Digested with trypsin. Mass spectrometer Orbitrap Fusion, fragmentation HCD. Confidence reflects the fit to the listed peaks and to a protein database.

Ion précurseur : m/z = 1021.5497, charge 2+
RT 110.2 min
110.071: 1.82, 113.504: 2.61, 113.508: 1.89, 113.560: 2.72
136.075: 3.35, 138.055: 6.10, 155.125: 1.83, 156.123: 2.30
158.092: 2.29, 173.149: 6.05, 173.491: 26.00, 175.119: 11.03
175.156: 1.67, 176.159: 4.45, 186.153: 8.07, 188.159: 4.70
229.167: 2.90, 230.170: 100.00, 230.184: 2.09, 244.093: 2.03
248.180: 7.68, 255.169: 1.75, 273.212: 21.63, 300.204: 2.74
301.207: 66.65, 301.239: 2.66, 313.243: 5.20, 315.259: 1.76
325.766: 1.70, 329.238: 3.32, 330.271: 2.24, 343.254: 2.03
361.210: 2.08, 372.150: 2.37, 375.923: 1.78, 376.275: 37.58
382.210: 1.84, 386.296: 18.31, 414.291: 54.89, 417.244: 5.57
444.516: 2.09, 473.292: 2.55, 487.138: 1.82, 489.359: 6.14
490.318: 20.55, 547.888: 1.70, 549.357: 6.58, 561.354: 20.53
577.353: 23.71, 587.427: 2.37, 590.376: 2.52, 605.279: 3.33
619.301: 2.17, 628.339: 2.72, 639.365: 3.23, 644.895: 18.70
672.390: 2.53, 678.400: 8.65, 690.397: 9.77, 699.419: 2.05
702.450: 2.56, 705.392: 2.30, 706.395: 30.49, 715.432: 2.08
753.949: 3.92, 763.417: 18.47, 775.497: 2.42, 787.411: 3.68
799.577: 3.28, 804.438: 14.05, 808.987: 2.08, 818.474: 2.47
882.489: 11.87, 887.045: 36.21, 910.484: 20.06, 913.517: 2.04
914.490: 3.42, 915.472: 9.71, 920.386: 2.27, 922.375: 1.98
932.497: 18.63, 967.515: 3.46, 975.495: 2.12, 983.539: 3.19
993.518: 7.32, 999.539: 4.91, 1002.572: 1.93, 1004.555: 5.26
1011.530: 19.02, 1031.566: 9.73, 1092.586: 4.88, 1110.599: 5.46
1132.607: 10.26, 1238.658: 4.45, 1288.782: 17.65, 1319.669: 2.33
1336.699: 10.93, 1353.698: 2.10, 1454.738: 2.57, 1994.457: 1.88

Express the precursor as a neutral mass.
Computed: 2041.085 Da. Method: (m/z − 1.00728) × 2.

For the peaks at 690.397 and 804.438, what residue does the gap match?
gap=114.041; residue=asparagine (N); residue mass=114.043

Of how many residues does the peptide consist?
It has 14 residues.

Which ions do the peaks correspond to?
376.275 y_1 +K[TMT6plex], 490.318 y_2 +N, 561.354 y_3 +A, 690.397 y_4 +E, 804.438 y_5 +N, 932.497 y_6 +Q, 1031.566 y_7 +V, 1132.607 y_8 +T, 1336.699 y_10 +GF, 301.207 b_1 +[TMT6plex]-A, 414.291 b_2 +I, 577.353 b_3 +Y, 706.395 b_4 +E, 763.417 b_5 +G, 910.484 b_6 +F, 1011.530 b_7 +T, 1110.599 b_8 +V, 1238.658 b_9 +Q, 473.292 y_2-NH3, 672.390 y_4-H2O, 787.411 y_5-NH3, 914.490 y_6-H2O, 915.472 y_6-NH3, 1319.669 y_10-NH3, 993.518 b_7-H2O, 1092.586 b_8-H2O, 273.212 a_1, 386.296 a_2, 549.357 a_3, 678.400 a_4, 882.489 a_6, 983.539 a_7, 244.093 int. NE, 372.150 int. QNE, 136.075 imm. Y, 230.170 tag ion

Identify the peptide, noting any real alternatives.
[TMT6plex]-AIYEGFTVQNEANK[TMT6plex] (prob. 99%)

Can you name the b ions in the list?
b1, b2, b3, b4, b5, b6, b7, b8 and b9.

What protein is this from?
Fibrinogen beta chain (A0A8D0Z5X4), residues 358 to 371; number of other genes with the same peptide: 8.

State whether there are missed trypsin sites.
Zero missed sites.

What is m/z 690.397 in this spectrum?
m/z 690.397 corresponds to y_4, i.e. the last 4 residues (EANK), charge 1+.